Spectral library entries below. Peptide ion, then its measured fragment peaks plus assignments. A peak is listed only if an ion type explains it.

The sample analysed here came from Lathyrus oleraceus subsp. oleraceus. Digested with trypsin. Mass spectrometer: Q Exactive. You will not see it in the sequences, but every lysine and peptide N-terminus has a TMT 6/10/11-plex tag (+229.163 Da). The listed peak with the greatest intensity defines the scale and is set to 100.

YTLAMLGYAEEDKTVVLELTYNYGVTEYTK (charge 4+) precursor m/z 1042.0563
136.076 84 Y immonium
230.170 100 cleaved tag
342.201 10 int. VLE
376.276 64 y1
477.323 43 y2
494.280 15 b2
607.365 19 b3
640.386 45 y3
678.403 49 b4
769.428 17 y4
809.442 75 b5
870.477 52 y5
922.530 34 b6
979.553 50 b7
1023.038 42 b14 2+
1026.564 22 y7
1072.576 31 b15 2+
1243.171 19 b18 2+
2243.198 53 b16
Conf.: confident, 99%

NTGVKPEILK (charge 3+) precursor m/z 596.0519
230.170 100 cleaved tag
316.218 4 a1
344.213 17 b1
376.275 32 y1
417.266 6 a2
445.261 8 b2
489.360 17 y2
502.282 18 b3
573.355 11 a4
601.350 17 b4
602.442 11 y3
731.487 5 y4
828.538 54 y5
930.610 19 a5
958.603 27 b5
1156.710 12 a7
1184.710 36 b7
1185.800 11 y6
1297.790 7 b8
1442.934 5 y9
1786.140 69 prec
Conf.: confident, 99%

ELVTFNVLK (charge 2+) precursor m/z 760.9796
120.081 28 F immonium
230.170 100 cleaved tag
331.218 22 a1
358.265 6 y1-H2O
359.212 42 b1
376.275 41 y1
444.301 7 a2
462.233 4 int. VTFN
472.297 33 b2
489.361 19 y2
543.369 7 a3
571.365 22 b3
672.410 9 b4
702.470 10 y4
801.473 5 b5-H2O
849.535 5 y5
905.533 5 a6
915.518 6 b6-H2O
933.523 21 b6
950.588 5 y6
1032.596 6 b7
1520.943 10 prec
Conf.: confident, 99%

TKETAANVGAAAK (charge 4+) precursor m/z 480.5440
115.087 3 int. AA-CO
143.081 2 int. AA
186.088 1 int. AN
200.103 1 int. GAA
230.170 17 cleaved tag
376.275 26 y1
447.313 29 y2
518.350 15 y3
530.323 3 y12 3+
589.388 6 y4
646.409 9 y5
688.476 3 b2
701.408 1 b10 2+
789.525 2 a3
817.518 11 b3
890.570 5 a4
900.555 5 b4-H2O
918.570 27 b4
961.607 21 a5
971.597 3 b5-H2O
989.603 49 b5
1032.645 13 a6
1060.641 49 b6
1146.688 21 a7
1174.694 100 b7
1245.760 4 a8
1273.749 8 b8
1313.750 2 b9-NH3
1330.771 11 b9
Conf.: confident, 99%